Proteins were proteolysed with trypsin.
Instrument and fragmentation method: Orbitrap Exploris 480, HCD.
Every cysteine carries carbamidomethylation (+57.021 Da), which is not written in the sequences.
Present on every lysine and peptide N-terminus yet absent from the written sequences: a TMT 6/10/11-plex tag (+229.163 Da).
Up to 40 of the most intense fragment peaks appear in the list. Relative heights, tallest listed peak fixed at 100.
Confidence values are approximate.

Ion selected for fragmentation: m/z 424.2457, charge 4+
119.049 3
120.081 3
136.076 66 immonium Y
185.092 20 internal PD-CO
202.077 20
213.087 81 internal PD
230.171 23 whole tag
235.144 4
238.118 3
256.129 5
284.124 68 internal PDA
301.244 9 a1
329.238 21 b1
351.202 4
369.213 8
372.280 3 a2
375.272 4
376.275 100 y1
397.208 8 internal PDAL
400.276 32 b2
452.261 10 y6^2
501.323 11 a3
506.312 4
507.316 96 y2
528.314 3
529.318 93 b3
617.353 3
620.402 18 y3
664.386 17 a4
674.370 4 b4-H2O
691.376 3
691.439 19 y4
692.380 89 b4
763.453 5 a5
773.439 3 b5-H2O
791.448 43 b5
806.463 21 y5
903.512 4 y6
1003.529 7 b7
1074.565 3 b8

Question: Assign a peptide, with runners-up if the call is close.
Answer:
1) VAEYVPDALMK 0.99

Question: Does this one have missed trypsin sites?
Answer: There are none.

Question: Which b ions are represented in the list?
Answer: b1, b2, b3, b4, b5, b7 and b8.

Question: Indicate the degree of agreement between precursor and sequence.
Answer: Theoretical m/z = 424.2454, thus error = +0.6 ppm.

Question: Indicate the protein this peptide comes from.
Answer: VWA domain-containing protein (EU348_11680, A0A411DND8, Chryseobacterium indologenes), residues 97 to 107 (shared; other genes: 2).